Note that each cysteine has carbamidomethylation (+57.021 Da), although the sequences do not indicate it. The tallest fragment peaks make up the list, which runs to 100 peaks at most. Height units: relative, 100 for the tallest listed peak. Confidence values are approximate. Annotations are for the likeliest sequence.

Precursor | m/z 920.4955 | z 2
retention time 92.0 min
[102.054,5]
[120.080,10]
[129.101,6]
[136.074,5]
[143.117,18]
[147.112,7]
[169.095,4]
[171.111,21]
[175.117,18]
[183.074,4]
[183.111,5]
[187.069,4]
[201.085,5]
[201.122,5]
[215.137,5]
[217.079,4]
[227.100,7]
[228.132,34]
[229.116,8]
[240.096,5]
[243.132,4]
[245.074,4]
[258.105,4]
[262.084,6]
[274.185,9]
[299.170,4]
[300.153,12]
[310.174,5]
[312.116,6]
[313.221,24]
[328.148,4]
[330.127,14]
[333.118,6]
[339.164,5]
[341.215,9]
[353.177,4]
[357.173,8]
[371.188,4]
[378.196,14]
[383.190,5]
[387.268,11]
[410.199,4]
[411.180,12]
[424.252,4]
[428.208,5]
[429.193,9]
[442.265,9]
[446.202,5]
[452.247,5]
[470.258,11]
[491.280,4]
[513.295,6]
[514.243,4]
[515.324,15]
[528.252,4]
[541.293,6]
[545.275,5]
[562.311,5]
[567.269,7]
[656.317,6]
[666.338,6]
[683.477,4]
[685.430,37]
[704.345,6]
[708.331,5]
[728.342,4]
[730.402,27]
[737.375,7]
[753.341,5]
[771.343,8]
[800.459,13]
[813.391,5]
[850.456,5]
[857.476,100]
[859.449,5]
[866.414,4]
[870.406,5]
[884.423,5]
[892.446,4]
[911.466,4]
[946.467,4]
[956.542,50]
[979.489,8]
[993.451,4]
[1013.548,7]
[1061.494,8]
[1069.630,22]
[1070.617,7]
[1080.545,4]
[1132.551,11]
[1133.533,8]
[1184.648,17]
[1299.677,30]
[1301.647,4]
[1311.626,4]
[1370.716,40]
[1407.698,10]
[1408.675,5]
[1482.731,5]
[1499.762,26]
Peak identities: 175.117 [y1 +R], 274.185 [y2 +V], 387.268 [y3 +L], 515.324 [y4 +Q], 685.430 [y6 +GI], 800.459 [y7 +D], 857.476 [y8 +G], 956.542 [y9 +V], 1069.630 [y10 +L], 1184.648 [y11 +D], 1299.677 [y12 +D], 1370.716 [y13 +A], 1499.762 [y14 +E], 171.111 [b2 +GL], 228.132 [b3 +G], 341.215 [b4 +L], 470.258 [b5 +E], 541.293 [b6 +A], 656.317 [b7 +D], 771.343 [b8 +D], 884.423 [b9 +L], 1482.731 [y14-NH3], 452.247 [b5-H2O], 753.341 [b8-H2O], 866.414 [b9-H2O], 143.117 [a2], 313.221 [a4], 442.265 [a5], 513.295 [a6], 183.074 [internal EA-H2O], 187.069 [internal AD], 201.085 [internal EA], 201.122 [internal DL-CO], 215.137 [internal LE-CO], 229.116 [internal DL], 243.132 [internal LE], 299.170 [internal GIQ], 300.153 [internal GLE], 371.188 [internal GLEA], 429.193 [internal LEAD], 102.054 [immonium E]
Shortlist: {"GLGLEADDLVGDGIQLVR": "very high, 99%"}
Modified residues: none; Explained intensity: 63%; Cleavages seen: 15 of 17; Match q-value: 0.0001; Order not fixed by the main ion series: G1-L2, G13-I14

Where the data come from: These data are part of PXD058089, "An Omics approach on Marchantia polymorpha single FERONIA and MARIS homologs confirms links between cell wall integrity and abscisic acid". The biological source of the sample is Marchantia polymorpha. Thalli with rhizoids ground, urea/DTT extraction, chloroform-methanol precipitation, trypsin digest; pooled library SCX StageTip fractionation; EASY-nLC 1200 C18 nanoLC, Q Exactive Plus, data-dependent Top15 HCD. Sample details: run type: fraction series; material: thallus with rhizoids; pooled conditions: Tak-1, Tak-2, Mpfer-1, Mpmri-1; extract: strong cation exchange fractionation; fraction: SCX fraction 6. Protein digestion was performed with trypsin. The spectra come from Q Exactive Plus, and fragmentation was by HCD.